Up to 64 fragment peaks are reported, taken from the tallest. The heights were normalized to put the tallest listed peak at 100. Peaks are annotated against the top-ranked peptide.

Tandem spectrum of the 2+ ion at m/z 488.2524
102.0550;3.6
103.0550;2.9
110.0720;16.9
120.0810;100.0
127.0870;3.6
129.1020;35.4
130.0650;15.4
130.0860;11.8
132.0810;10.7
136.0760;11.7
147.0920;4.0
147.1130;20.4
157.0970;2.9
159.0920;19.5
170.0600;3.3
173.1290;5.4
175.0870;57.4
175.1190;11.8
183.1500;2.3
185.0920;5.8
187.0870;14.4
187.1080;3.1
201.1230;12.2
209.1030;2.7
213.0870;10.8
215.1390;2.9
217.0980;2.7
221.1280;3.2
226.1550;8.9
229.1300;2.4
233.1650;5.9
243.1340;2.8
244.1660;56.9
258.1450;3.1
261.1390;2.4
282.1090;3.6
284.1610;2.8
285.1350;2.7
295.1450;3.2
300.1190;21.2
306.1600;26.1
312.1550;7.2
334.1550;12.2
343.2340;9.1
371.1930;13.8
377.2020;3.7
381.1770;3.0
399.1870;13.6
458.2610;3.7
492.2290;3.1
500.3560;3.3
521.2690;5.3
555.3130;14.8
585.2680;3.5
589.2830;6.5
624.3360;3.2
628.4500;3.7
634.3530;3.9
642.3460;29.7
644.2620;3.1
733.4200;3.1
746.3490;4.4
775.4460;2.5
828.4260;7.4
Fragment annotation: 147.11 [y_1 +K]; 244.17 [y_2 +P]; 343.23 [y_3 +V]; 458.26 [y_4 +D]; 555.31 [y_5 +P]; 642.35 [y_6 +S]; 828.43 [y_7 +W]; 334.16 [b_2 +FW]; 129.10 [y_1-H2O]; 130.09 [y_1-NH3]; 226.16 [y_2-H2O]; 624.34 [y_6-H2O]; 306.16 [a_2]; 157.10 [internal SP-CO]; 185.09 [internal SP]; 213.09 [internal PD]; 282.11 [internal SPD-H2O]; 300.12 [internal SPD]; 312.16 [internal PDV]; 399.19 [internal SPDV]; 120.08 [imm. F]; 159.09 [imm. W]
Match: FWSPDVPK (99%)
Formula: C48H66N10O12; Calculated monoisotopic mass: 974.4862 Da; Mass error: +4.2 ppm; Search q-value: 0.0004; Order not shown by the fragments: none

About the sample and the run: enzyme=trypsin. Acquired on Q Exactive HF-X.